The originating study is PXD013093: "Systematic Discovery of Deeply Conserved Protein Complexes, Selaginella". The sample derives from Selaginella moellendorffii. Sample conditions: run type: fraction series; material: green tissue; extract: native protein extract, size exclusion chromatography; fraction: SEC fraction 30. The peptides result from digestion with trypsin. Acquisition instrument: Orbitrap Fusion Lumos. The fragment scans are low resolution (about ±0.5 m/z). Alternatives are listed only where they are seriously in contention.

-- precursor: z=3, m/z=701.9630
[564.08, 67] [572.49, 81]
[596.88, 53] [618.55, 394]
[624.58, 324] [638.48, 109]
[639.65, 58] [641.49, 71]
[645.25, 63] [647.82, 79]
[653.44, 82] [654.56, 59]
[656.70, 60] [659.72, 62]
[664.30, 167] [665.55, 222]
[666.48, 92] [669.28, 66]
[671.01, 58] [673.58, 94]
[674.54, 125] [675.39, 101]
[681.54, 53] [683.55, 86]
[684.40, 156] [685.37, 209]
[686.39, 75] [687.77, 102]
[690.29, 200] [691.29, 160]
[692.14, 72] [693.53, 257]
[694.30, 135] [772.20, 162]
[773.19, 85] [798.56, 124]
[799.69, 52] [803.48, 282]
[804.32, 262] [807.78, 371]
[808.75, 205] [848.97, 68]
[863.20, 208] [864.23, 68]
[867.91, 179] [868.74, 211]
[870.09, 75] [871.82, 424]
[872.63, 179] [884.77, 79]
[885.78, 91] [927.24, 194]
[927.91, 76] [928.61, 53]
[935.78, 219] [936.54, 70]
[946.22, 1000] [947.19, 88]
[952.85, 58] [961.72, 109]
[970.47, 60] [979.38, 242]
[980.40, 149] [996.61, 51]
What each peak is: 638.48 y5, 596.88 y9++, 665.55 y10++, 807.78 y13++, 871.82 y14++, 572.49 b10++, 639.65 y5 iso1
Top hit: FSQQANVHC(cam)AYC(cam)NDSFR (very high)
Mods: carbamidomethylation on C9 and carbamidomethylation on C12
Share of listed intensity explained: 14%
Bonds covered: 6 of 16
Measured neutral mass: 2102.867 Da
Order taken from the database: F1-Q3, A5-V7, C9-A10, Y11-C12, N13-R17